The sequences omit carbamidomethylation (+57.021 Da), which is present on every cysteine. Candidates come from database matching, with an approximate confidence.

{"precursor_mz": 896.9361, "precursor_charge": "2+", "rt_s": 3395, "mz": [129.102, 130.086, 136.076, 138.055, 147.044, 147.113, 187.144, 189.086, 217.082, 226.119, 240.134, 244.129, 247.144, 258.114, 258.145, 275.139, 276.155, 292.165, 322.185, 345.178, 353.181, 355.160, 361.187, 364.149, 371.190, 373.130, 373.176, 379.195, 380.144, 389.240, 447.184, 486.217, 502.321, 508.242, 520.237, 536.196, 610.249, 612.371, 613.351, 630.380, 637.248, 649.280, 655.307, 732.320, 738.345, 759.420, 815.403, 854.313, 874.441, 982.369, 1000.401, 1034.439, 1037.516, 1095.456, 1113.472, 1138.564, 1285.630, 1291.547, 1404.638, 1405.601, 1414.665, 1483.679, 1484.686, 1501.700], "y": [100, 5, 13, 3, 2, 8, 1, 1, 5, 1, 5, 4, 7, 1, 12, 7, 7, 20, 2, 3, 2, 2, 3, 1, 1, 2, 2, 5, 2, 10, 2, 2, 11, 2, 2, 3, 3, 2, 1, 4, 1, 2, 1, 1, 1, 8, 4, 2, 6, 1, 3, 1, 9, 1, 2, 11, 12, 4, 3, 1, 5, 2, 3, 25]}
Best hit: YKSEFTYDEQLLEK, 0.99
Modified residues: none
Theoretical neutral mass: 1791.8567 Da
Mass error: +0.5 ppm
Precursor neutral mass: 1791.858 Da
Identified fragments:
147.113  y1
276.155  y2
389.240  y3
502.321  y4
630.380  y5
759.420  y6
874.441  y7
1037.516  y8
1138.564  y9
1285.630  y10
1414.665  y11
1501.700  y12
815.403  y13 2+
292.165  b2
379.195  b3
508.242  b4
655.307  b5
1034.439  b8
1291.547  b10
1404.638  b11
129.102  y1-H2O
130.086  y1-NH3
258.145  y2-H2O
612.371  y5-H2O
613.351  y5-NH3
1483.679  y12-H2O
1484.686  y12-NH3
275.139  b2-NH3
361.187  b3-H2O
738.345  b6-H2O
189.086  int(SE-CO)
217.082  int(SE)
345.178  int(KSE)
353.181  int(EQL-H2O)
364.149  int(SEF)
371.190  int(EQL)
380.144  int(TYD)
486.217  int(DEQL)
536.196  int(YDEQ)
136.076  immonium Y

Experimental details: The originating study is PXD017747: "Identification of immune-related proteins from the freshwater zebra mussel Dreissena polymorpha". The sample was sourced from Dreissena polymorpha. Enzyme used for proteolysis: trypsin. Acquisition instrument: Q Exactive HF.